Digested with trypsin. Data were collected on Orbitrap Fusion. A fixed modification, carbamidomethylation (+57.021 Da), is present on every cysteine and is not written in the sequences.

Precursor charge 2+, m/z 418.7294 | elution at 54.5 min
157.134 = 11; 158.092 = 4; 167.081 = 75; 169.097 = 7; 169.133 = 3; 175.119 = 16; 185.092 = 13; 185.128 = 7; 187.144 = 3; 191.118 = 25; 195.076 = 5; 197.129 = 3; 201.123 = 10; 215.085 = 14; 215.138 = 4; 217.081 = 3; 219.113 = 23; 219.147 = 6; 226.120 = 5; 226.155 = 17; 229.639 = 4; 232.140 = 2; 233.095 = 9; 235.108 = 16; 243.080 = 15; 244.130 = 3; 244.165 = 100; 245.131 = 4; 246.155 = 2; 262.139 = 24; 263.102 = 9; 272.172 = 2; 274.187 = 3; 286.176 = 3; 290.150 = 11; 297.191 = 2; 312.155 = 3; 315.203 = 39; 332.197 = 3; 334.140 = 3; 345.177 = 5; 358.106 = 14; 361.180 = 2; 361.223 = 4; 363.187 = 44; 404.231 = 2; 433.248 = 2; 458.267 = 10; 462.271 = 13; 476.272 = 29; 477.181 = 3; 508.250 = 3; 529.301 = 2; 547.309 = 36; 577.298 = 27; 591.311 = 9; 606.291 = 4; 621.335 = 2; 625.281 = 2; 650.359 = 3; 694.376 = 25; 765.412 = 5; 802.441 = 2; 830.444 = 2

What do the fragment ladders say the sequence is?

The precursor at m/z 418.7294, charge 2+, has a neutral mass of 835.444 Da.

The y ladder begins at 19.018 (water plus a proton) and is read from the C-terminus:
y2 262.139: +243.121 = possibly D + K, or R + S
y3 363.187: +101.048 = T
y4 476.272: +113.085 = L/I
y5 547.309: +71.037 = A
y6 694.376: +147.067 = F
y7 765.412: +71.036 = A
Whole peptide (MH+) minus the last y ion: 71.04 = A

Sequence with mass gaps: AAFALT{243.121}. L is written for L/I.

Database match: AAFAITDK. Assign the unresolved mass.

The gap of 243.121 is DK, calculated 243.122.
Calculated mass 835.444 Da; observed 835.444 Da.

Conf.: almost certain
What each peak is:
y3	363.187
y5	547.309
y4	476.272
y6	694.376
y2	262.139
b3	290.150
y3-18	345.177
y7	765.412
FAI internal	332.197
AIT internal	286.176
y2-18	244.130
y5-18	529.301